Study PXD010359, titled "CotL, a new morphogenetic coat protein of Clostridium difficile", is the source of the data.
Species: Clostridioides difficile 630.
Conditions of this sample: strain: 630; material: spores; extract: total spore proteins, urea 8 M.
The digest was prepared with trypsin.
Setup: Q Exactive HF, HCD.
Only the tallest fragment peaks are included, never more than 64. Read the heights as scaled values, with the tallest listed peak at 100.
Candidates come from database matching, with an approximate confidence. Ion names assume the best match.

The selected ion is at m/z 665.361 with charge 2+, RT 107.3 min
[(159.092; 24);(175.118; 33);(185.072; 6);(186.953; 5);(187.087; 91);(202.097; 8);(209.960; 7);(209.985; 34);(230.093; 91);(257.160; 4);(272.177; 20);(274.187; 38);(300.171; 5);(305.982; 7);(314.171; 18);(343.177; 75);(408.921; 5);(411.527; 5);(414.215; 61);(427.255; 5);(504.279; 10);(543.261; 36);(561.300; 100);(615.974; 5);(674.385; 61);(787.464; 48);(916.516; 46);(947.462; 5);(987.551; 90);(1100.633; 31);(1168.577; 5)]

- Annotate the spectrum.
  y1 at 175.118, y2 at 274.187, y4 at 504.279, y5 at 561.300, y6 at 674.385, y7 at 787.464, y8 at 916.516, y9 at 987.551, y10 at 1100.633, b1 at 230.093, b2 at 343.177, b3 at 414.215, b4 at 543.261, y2-NH3 at 257.160, a1 at 202.097, int IAE at 314.171, int IAEL at 427.255, immonium W at 159.092

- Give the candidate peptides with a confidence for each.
  * [Carbamyl]-WIAELLGTEVR (0.90)

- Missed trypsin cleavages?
  No.

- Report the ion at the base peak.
  At m/z 561.300: y5, corresponding to the last 5 residues (GTEVR), charge 1+.

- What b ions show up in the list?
  b1, b2, b3 and b4.